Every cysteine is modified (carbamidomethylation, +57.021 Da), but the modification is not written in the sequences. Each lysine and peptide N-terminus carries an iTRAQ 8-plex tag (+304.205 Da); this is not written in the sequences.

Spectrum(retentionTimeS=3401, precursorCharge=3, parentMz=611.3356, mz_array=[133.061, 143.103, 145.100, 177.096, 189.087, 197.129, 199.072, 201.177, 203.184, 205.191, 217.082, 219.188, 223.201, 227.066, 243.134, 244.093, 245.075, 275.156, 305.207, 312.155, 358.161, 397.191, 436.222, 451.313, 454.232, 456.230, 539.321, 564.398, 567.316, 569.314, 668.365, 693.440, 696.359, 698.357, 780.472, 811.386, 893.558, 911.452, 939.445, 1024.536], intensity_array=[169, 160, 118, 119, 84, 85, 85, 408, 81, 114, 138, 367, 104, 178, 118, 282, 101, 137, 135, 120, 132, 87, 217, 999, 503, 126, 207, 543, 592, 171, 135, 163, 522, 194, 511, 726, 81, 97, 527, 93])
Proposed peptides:
1. DFEDQLESLK (98%)
Monoisotopic mass: 1830.9825 Da
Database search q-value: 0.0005
Precursor neutral mass: 1830.985 Da
Order not shown by the fragments: D1-F2, E7-S8
Marked peaks: 189.087 [int(ES-CO)], 199.072 [int(ES-H2O)], 217.082 [int(ES)], 243.134 [int(LE)], 244.093 [int(DQ)], 451.313 [y1], 539.321 [a2], 564.398 [y2], 567.316 [b2], 668.365 [a3], 696.359 [b3], 698.357 [y9-NH3²⁺], 780.472 [y4], 811.386 [b4], 893.558 [y5], 939.445 [b5]

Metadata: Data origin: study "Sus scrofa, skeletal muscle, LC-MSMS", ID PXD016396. The sample derives from Sus scrofa domesticus. Recorded for this sample: run type: fraction series; strain: Duroc x Landrace x Large White crossbred; material: longissimus dorsi skeletal muscle; multiplexed diets: control (1.31% lysine), lysine deficiency (0.83% lysine), lysine rescue, pooled reference; fraction: 10. Protease used: trypsin. The instrument in this experiment was Orbitrap Fusion; ions were fragmented by HCD.